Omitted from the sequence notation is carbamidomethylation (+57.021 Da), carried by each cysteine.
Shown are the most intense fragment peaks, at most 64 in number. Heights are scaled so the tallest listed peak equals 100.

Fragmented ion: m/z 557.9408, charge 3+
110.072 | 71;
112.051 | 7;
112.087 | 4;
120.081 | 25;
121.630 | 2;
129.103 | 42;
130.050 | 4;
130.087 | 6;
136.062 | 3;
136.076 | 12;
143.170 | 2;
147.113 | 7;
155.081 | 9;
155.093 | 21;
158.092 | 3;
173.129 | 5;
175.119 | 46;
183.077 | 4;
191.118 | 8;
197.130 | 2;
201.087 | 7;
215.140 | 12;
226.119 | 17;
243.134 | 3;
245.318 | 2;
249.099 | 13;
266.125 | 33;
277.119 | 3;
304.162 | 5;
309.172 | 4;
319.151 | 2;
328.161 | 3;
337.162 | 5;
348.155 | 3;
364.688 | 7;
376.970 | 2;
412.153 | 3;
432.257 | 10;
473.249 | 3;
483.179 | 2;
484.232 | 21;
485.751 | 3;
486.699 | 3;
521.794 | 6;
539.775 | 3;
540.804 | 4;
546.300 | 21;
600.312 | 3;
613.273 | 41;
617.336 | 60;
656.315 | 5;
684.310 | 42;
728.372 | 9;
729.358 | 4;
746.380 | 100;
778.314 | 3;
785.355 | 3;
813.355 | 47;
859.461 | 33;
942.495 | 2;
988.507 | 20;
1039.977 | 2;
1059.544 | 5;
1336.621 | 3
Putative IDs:
1) HQAFEAEIEANKER, probability 0.99
Modified residues: none
Formula: C71H110N22O25
Theoretical neutral mass: 1670.8012 Da
Share of listed intensity explained: 78%
From protein: Spectrin alpha chain (A0A913XIN2)
Protein positions: 1538-1551
Protein's organism: Exaiptasia diaphana
Observed mass: 1670.801 Da
Assignments: 175.119 -> y1 +R | 304.162 -> y2 +E | 432.257 -> y3 +K | 546.300 -> y4 +N | 617.336 -> y5 +A | 309.172 -> y5 2+ | 746.380 -> y6 +E | 859.461 -> y7 +I | 988.507 -> y8 +E | 1059.544 -> y9 +A | 266.125 -> b2 +HQ | 337.162 -> b3 +A | 484.232 -> b4 +F | 613.273 -> b5 +E | 684.310 -> b6 +A | 813.355 -> b7 +E | 158.092 -> y1-NH3 | 600.312 -> y5-NH3 | 728.372 -> y6-H2O | 729.358 -> y6-NH3 | 364.688 -> y6-H2O 2+ | 485.751 -> y8-H2O 2+ | 249.099 -> b2-NH3 | 319.151 -> b3-H2O | 656.315 -> a6 | 785.355 -> a7 | 183.077 -> int. EA-H2O | 201.087 -> int. EA | 215.140 -> int. EI-CO | 243.134 -> int. EI | 277.119 -> int. FE | 348.155 -> int. AFE | 110.072 -> imm H | 112.087 -> imm R-NH3 | 120.081 -> imm F

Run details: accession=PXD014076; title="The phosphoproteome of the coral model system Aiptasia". Taxon: Exaiptasia diaphana. Recorded for this sample: material: whole anemones; extract: TiO2 phosphopeptide enrichment after high pH fractionation. Proteins were digested with trypsin. Peaks come from MaxQuant's processed lists, in which most multiply charged fragments are given as 1+.